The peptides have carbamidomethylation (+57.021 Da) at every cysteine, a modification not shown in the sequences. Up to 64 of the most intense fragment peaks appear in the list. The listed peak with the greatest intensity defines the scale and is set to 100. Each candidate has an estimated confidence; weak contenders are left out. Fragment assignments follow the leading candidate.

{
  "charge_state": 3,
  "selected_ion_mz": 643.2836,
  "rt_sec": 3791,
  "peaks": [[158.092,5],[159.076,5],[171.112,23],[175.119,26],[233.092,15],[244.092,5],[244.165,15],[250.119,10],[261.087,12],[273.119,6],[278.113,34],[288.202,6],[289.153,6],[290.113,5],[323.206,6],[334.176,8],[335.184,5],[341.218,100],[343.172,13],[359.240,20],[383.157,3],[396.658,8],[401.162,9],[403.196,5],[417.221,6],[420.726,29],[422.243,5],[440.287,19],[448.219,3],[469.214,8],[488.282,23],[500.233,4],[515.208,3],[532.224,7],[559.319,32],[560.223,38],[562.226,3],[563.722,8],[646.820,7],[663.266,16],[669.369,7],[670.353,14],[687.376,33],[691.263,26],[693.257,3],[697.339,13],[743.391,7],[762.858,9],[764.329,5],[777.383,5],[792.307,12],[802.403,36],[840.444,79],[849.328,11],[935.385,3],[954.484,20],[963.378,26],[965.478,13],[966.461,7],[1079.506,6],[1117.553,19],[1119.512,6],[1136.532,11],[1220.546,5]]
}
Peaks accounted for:
- b5, 560.223
- y7, 802.403
- NY internal, 278.113
- y6, 687.376
- y5, 559.319
- y1, 175.119
- b9, 963.378
- b6, 691.263
- y4, 488.282
- y3, 359.240
- a6, 663.266
- y6-17, 670.353
- b3, 343.172
- b7, 792.307
- y10, 1136.532
- b8, 849.328
- NY-28 internal, 250.119
- b7^2, 396.658
- b10^2, 563.722
- y6-18, 669.369
- y10-17, 1119.512
- y9, 1079.506
- y2, 288.202
- TGN internal, 273.119
- y6-18^2, 335.184
- y1-17, 158.092
- DQ internal, 244.092
- TG internal, 159.076
- y11-17, 1220.546
- a9, 935.385
Proposed peptide: RADGCMTGNYDQAEALR (confidence 0.99)
Modifications: only the fixed ones | Formula: C76H122N26O29S2 | Precursor error: -1.2 ppm | Explained intensity: 49% | Bonds covered: 13 of 16 | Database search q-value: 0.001 | Measured neutral mass: 1926.829 Da | Order not shown by the fragments: R1-D3, G4-C5

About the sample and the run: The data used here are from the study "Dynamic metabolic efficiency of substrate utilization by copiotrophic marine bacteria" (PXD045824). Species listed for the study: Alteromonas macleodii and Ruegeria pomeroyi DSS-3. Conditions of this sample: strain: DSS-3; material: cells; medium: acetate. Digestion was done with trypsin. MS instrument: Orbitrap Fusion.